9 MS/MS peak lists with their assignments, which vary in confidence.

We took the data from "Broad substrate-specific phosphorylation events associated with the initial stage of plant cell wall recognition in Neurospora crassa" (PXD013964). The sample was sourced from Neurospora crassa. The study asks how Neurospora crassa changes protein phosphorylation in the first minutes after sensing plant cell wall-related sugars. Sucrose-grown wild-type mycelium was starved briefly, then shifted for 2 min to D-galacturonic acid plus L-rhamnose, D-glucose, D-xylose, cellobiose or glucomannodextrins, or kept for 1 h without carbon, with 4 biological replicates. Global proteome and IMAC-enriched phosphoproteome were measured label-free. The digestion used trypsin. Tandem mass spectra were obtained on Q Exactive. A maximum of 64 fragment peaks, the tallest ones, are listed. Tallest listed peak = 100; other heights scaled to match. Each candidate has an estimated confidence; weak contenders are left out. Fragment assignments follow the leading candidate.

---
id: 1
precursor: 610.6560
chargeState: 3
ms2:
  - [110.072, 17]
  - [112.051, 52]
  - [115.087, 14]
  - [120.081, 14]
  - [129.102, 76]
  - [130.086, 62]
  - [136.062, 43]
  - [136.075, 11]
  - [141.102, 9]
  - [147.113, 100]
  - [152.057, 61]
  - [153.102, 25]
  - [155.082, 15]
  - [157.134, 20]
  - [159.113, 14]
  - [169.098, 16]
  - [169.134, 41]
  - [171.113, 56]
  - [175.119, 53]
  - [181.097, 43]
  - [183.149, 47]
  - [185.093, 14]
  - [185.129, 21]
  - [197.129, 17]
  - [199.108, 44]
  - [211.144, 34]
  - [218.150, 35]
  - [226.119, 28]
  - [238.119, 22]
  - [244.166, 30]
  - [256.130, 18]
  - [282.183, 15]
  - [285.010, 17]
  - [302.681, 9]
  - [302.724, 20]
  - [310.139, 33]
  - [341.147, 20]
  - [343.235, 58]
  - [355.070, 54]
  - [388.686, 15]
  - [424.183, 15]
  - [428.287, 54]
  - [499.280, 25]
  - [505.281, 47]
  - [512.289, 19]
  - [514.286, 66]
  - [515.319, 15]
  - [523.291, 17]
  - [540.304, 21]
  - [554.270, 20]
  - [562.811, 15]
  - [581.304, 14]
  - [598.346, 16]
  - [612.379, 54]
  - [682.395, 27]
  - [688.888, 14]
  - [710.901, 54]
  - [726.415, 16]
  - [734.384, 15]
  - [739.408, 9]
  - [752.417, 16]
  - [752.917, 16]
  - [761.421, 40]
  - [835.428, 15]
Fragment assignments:
147.113 y1
129.102 y1-H2O
130.086 y1-NH3
343.235 y3
710.901 y15-H3PO4++
183.149 a2
761.421 y16-H3PO4++
211.144 b2
226.119 GPA internal
682.395 y14-H3PO4++
238.119 PTG-H2O internal
256.130 PTG internal
598.346 y12-H3PO4++
515.319 y5
Top hit: IPTGPAATSRPVS[Phospho]TAPVK
Match probability: 55%
Also possible: IPTGPAATS[Phospho]RPVSTAPVK - 15%; IPTGPAAT[Phospho]SRPVSTAPVK - 15%
Localization is not certain.
Protein: GYF domain-containing protein (NCU09657, Q7S266); Species: Neurospora crassa

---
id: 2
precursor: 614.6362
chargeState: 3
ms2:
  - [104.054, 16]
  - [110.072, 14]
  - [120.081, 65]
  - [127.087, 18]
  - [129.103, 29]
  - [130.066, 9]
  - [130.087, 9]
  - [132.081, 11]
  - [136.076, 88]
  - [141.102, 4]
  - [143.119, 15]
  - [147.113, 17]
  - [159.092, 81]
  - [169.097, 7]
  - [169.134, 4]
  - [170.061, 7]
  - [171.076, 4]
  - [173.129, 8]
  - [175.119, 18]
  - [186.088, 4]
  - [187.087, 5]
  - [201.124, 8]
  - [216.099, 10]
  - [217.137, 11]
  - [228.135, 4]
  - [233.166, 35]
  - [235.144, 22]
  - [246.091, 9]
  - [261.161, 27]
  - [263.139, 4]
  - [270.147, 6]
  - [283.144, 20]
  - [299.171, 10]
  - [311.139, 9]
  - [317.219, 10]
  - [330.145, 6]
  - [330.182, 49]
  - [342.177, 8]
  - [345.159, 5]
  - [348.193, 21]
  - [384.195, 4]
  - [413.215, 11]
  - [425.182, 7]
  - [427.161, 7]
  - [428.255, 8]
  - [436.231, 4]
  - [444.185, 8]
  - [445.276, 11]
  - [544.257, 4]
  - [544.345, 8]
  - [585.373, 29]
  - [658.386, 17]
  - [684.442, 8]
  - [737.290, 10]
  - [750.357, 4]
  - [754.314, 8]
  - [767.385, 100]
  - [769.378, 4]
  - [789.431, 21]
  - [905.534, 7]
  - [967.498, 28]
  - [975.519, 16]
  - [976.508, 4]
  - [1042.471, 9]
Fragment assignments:
136.076 imm(Y)
159.092 imm(W)
120.081 imm(F)
129.103 y1-H2O
789.431 y7
283.144 a2
147.113 y1
658.386 y6
104.054 imm(M)
975.519 y8
413.215 NVQA internal
445.276 y4
737.290 b6-NH3
216.099 NT internal
317.219 y3
299.171 VQA internal
246.091 MN internal
130.087 y1-NH3
311.139 b2
444.185 NTNN internal
754.314 b6
428.255 y4-NH3
544.345 y5
342.177 NNI internal
425.182 b3
345.159 MNV internal
228.135 NI internal
Top hit: YFNTNNIWMNVQAVK
Match probability: 99%
Also possible: none in contention
Modified residues: none; Chemical formula: C84H124N22O23S; Matched intensity: 49%; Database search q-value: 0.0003; Protein: UTP--glucose-1-phosphate uridylyltransferase (NCU02797, Q7SEL5); Species: Neurospora crassa

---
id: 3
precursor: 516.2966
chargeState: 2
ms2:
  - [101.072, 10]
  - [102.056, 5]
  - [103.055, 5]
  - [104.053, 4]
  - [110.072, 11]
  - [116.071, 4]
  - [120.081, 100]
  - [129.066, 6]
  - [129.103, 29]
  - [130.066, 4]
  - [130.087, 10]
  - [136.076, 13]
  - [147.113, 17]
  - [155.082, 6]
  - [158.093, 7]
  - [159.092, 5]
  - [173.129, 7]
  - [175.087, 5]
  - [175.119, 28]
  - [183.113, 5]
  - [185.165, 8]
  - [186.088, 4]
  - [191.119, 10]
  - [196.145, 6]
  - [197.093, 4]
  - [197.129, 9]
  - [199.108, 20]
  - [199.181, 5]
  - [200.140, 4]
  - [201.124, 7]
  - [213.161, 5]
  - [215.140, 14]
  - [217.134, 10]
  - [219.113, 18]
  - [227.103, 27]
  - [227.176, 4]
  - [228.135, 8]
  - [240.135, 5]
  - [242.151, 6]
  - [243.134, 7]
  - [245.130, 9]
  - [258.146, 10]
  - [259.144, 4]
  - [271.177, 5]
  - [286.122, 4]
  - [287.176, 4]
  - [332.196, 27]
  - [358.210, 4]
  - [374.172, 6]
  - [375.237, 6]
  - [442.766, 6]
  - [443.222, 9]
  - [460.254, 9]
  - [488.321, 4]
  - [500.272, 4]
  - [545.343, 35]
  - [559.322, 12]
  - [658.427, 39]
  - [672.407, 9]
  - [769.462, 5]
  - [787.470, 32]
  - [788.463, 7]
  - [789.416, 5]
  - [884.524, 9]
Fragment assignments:
120.081 imm(F)
658.427 y6
545.343 y5
787.470 y7
175.119 y1
227.103 PE internal
199.108 PE-CO internal
215.140 EI-CO internal
217.134 a2
258.146 GIS internal
884.524 y8
245.130 b2
201.124 IS internal
173.129 IS-CO internal
243.134 EI internal
158.093 y1-NH3
442.766 y8++
375.237 y3
374.172 b3
183.113 IS-H2O internal
102.056 imm(E)
769.462 y7-H2O
271.177 y2-NH3
240.135 GIS-H2O internal
358.210 y3-NH3
488.321 y4
Top hit: FPEIGISLR
Match probability: 99%
Also possible: none in contention
Modified residues: none; Chemical formula: C48H78N12O13; Matched intensity: 57%; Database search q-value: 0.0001; Protein: Nitrilase (NCU05757, Q7S4R5); Species: Neurospora crassa

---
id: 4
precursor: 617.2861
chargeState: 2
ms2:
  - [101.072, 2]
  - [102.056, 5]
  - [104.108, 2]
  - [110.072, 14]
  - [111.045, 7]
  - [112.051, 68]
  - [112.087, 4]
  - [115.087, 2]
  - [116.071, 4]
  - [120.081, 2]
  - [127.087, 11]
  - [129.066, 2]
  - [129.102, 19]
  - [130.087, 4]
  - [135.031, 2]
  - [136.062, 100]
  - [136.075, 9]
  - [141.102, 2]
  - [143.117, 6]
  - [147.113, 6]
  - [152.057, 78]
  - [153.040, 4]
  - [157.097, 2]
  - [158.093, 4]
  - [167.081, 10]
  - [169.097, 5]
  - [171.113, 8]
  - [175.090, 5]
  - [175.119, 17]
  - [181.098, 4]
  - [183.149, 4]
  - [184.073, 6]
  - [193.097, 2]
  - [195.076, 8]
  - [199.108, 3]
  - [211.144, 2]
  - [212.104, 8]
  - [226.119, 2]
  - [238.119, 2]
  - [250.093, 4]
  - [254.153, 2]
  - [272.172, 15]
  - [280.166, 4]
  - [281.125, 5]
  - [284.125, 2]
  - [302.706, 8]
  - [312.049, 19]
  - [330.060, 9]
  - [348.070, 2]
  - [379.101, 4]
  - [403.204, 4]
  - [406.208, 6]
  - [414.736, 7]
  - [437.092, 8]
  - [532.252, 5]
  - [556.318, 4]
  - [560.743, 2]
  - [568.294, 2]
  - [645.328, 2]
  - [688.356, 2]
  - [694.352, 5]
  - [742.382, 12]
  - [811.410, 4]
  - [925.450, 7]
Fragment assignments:
175.119 y1
742.382 y6
925.450 y8-H3PO4
406.208 y7-H3PO4++
532.252 y4
102.056 imm(E)
112.087 imm(R-NH3)
183.149 a2
403.204 y3
158.093 y1-NH3
811.410 y7-H3PO4
560.743 y9++
211.144 b2
568.294 precursor-H3PO4++
645.328 y5
Top hit: LPNS[Phospho]PLENNR
Match probability: 90%
Also possible: none in contention
Modified residues: phosphorylation on S4; Chemical formula: C48H81N16O20P; Matched intensity: 14%; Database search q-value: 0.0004; Protein: Flap structure-specific endonuclease (NCU03564, Q7RWQ0); Species: Neurospora crassa

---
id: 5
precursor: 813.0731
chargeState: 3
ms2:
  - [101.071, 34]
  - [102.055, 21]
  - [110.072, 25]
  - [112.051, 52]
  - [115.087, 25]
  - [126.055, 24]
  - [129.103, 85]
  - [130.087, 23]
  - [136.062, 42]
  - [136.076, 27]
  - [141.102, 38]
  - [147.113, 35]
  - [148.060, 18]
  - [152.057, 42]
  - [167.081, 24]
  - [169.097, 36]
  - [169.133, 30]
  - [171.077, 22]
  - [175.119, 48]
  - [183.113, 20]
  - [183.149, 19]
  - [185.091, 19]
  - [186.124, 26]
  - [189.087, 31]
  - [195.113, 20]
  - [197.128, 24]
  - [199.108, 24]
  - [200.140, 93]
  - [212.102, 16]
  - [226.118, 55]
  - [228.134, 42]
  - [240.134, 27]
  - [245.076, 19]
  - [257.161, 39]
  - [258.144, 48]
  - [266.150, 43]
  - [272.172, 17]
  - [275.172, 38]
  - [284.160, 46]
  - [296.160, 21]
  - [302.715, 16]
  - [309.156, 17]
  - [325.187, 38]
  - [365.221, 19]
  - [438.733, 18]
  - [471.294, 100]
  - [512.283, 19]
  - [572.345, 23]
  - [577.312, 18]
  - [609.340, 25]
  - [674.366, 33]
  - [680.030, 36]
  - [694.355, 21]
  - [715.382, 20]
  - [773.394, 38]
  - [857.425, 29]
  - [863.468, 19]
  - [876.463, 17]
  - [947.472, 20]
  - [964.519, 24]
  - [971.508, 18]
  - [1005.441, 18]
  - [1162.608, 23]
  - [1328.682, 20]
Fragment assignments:
471.294 y4
129.103 y1-H2O
258.144 y2-NH3
284.160 b3-H2O
266.150 PPA internal
257.161 y2-H2O
325.187 PVQ internal
275.172 y2
147.113 y1
101.071 imm(Q)
189.087 b2
136.076 imm(Y)
964.519 y8
1162.608 y10
572.345 y5
130.087 y1-NH3
171.077 b2-H2O
1328.682 y12-H3PO4
947.472 y8-NH3
715.382 y13-H3PO4++
863.468 y7
512.283 PASAGK internal
Top hit: TSLPPASAGKTPS[Phospho]PTTYQTPVQK
Match probability: 40%
Also possible: TSLPPASAGKT[Phospho]PSPTTYQTPVQK - 25%; TS[Phospho]LPPASAGKTPSPTTYQTPVQK - 20%
Localization is not certain.
Protein: Coronin (crn, Q7RXM4); Species: Neurospora crassa

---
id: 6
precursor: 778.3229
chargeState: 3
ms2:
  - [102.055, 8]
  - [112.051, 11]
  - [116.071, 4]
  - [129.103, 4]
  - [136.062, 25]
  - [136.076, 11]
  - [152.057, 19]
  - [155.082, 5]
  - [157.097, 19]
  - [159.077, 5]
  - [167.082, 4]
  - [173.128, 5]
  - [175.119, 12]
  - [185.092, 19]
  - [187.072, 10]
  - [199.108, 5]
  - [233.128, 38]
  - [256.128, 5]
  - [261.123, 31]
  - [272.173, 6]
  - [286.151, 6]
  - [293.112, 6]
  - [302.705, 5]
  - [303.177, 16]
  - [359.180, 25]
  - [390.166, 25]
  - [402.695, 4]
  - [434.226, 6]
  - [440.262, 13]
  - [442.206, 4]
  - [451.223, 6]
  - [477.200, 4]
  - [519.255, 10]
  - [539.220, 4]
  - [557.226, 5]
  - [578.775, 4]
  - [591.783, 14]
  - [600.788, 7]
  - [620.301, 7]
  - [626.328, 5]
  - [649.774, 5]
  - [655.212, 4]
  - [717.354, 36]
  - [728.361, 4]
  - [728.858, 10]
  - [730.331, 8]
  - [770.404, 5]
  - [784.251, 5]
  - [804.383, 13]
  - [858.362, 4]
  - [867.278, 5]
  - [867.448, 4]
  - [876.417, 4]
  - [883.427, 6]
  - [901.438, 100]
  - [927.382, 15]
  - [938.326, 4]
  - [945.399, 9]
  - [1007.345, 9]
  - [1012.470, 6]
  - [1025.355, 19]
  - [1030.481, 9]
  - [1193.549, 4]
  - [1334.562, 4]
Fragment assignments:
901.438 y8
233.128 PY-CO internal
717.354 y6
261.123 PY internal
359.180 y6++
390.166 PYE internal
1025.355 b9-H2O
185.092 SP internal
157.097 SP-CO internal
303.177 y2
804.383 y7
175.119 y1
136.076 imm(Y)
519.255 y4
945.399 b9-H3PO4
1030.481 y9
102.055 a1
620.301 y5
293.112 YE internal
883.427 y8-H2O
1012.470 y9-H2O
451.223 y8++
286.151 b2
784.251 b6
557.226 b5-H3PO4
159.077 AS internal
256.128 ASP internal
199.108 PT internal
1334.562 b12-H3PO4
655.212 b5
442.206 b4-H3PO4
1193.549 y10
477.200 SPYE internal
938.326 b8-H2O
167.082 SP-H2O internal
402.695 y7++
858.362 b8-H3PO4
Top hit: ERS[Phospho]SDETASPYEPSPTSEQR
Match probability: 60%
Also possible: ERSS[Phospho]DETASPYEPSPTSEQR - 40%
Localization is not certain.
Protein: Na(+)/H(+) antiporter 2 (NCU00430, Q7RXS9); Species: Neurospora crassa

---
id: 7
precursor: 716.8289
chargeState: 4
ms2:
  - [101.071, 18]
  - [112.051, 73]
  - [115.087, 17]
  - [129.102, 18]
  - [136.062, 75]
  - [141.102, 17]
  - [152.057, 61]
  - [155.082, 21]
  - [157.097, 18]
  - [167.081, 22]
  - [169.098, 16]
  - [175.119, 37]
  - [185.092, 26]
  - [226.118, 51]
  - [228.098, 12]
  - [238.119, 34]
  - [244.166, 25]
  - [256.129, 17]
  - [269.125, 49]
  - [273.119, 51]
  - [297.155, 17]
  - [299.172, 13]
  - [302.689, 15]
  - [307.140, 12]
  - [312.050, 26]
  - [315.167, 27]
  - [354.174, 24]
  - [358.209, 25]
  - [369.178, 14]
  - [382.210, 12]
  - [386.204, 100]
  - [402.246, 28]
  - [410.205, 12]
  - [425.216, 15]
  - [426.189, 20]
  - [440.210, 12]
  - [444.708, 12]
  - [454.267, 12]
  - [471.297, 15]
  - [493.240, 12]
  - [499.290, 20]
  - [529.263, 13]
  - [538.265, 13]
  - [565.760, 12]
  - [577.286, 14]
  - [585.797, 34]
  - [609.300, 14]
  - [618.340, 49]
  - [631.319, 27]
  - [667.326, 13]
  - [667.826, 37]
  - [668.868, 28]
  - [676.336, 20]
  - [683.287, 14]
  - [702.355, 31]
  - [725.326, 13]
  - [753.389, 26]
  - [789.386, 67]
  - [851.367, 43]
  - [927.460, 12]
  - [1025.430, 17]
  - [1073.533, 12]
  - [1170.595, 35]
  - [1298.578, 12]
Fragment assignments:
386.204 NLSA internal
789.386 y7
226.118 APG internal
273.119 TNG internal
269.125 PGN internal
175.119 y1
1170.595 y11
585.797 y11++
238.119 b3-H2O
702.355 y6
402.246 y3
315.167 NLS internal
631.319 y5
185.092 b2
167.081 b2-H2O
157.097 a2
256.129 b3
297.155 NLS-H2O internal
577.286 y11-NH3++
529.263 b6
1073.533 y10
440.210 b5-H2O
382.210 PGNL internal
Top hit: PSATTASTNGANGASAS[Phospho]PAPGNLSANDNIR
Match probability: 65%
Also possible: PSATTASTNGANGAS[Phospho]ASPAPGNLSANDNIR - 20%
Localization is not certain.
Protein: Probable ATP-citrate synthase subunit 1 (B14D6.310, Q8X097); Species: Neurospora crassa

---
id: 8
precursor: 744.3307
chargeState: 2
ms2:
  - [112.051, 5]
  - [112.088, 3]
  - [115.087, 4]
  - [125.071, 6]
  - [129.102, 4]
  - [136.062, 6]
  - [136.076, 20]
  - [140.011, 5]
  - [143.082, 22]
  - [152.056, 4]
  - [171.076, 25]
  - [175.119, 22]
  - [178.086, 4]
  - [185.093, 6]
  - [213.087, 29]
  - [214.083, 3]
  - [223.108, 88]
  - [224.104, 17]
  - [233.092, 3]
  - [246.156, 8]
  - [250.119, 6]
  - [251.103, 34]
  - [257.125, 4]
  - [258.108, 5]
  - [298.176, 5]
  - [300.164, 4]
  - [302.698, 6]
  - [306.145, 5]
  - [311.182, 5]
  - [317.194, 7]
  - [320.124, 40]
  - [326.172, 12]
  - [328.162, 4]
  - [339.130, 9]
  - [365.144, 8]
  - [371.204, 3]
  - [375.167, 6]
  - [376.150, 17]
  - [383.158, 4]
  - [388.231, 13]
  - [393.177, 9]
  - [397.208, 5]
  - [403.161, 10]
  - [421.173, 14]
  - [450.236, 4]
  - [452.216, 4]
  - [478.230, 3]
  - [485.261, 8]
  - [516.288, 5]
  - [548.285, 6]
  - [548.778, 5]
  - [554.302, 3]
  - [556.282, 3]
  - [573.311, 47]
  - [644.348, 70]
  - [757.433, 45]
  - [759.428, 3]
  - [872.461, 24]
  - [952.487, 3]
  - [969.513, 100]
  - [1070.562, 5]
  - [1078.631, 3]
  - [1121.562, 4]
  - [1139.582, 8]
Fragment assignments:
969.513 y10
223.108 a2
644.348 y7
573.311 y6
757.433 y8
320.124 b3-H3PO4
251.103 b2
213.087 PD internal
872.461 y9
175.119 y1
143.082 AA internal
136.076 imm(Y)
421.173 b4-H3PO4
388.231 y4
326.172 PDI internal
485.261 y10++
1139.582 y12-H3PO4
246.156 y2
317.194 y3
185.093 PD-CO internal
516.288 y5
1070.562 y11
397.208 PDIA internal
115.087 AA-CO internal
257.125 AGQ internal
328.162 AGQA internal
300.164 y3-NH3
371.204 y4-NH3
952.487 y10-NH3
233.092 b2-H2O
112.088 imm(R-NH3)
556.282 y6-NH3
Top hit: SYS[Phospho]TPDIAGQAAAR
Match probability: 98%
Also possible: none in contention
Modified residues: phosphorylation on S3; Chemical formula: C59H95N18O25P; Matched intensity: 76%; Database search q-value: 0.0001; Protein: Rho guanyl nucleotide exchange factor (cdc24, Q7S4Y3); Species: Neurospora crassa

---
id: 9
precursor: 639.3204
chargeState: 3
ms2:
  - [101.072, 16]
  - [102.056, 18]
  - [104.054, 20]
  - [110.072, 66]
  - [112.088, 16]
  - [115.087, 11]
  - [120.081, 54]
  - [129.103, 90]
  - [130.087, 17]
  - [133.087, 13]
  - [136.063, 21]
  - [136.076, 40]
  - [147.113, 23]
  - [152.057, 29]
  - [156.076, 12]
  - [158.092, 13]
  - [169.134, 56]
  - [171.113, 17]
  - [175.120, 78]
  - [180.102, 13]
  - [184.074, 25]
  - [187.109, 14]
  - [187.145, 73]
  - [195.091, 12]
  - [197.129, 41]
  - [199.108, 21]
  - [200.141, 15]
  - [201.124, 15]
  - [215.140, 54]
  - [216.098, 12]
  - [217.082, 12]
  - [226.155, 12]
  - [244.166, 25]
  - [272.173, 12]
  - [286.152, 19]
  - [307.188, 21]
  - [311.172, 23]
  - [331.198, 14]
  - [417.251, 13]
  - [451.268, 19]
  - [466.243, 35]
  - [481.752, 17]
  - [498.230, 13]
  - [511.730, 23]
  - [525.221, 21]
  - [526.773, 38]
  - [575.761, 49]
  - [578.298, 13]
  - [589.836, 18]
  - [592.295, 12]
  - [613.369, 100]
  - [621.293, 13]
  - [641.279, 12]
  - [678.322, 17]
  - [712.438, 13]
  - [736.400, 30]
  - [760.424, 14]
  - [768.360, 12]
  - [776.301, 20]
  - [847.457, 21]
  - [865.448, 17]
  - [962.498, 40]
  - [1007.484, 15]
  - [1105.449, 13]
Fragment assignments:
613.369 y5
175.120 y1
466.243 b4-H3PO4
307.188 y5++
776.301 b6
286.152 b2
102.056 imm(E)
678.322 b6-H3PO4
112.088 imm(R-NH3)
1007.484 b9-H3PO4
712.438 y6
158.092 y1-NH3
417.251 y3
Top hit: REPT[Phospho]PDLTDVVPVIER
Match probability: 99%
Also possible: none in contention
Modified residues: phosphorylation on T4; Chemical formula: C80H135N22O30P; Matched intensity: 23%; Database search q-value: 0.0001; Protein: Splicing factor U2AF subunit (NCU03039, Q7SDG9); Species: Neurospora crassa